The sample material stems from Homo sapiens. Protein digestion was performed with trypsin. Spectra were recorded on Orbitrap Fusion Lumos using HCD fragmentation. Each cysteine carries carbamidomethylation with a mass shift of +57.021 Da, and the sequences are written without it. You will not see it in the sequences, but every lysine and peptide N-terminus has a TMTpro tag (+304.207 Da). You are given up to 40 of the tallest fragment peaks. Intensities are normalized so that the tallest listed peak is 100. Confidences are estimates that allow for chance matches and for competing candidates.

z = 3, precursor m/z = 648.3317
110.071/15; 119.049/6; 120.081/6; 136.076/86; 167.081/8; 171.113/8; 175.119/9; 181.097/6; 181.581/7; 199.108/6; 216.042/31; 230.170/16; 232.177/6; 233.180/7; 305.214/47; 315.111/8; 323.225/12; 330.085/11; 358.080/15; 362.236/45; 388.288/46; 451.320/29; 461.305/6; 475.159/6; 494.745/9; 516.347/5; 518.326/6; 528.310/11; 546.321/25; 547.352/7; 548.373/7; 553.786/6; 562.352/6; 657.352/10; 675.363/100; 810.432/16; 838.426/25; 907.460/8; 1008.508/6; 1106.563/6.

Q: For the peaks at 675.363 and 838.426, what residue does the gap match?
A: The two peaks differ by 163.063; this matches tyrosine (Y), residue mass 163.063.

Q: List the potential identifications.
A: GPSEYPTKNY(ph)V
Estimated confidence: secure

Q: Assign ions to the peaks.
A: 475.159 is y(3); 907.460 is y(4); 1008.508 is y(5); 362.236 is b(1); 546.321 is b(3); 675.363 is b(4); 838.426 is b(5); 528.310 is b(3)-18; 657.352 is b(4)-18; 518.326 is a(3); 810.432 is a(5); 171.113 is PT-28 internal; 181.097 is PT-18 internal; 199.108 is PT internal; 330.085 is NY(ph)-28 internal; 358.080 is NY(ph) internal; 547.352 is KN internal; 136.076 is imm. Y; 216.042 is imm. Y(ph); 305.214 is intact tag

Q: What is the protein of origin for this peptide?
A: Claudin-6 (CLDN6, P56747), residues 210 to 220.

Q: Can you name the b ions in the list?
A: b1, b3, b4 and b5.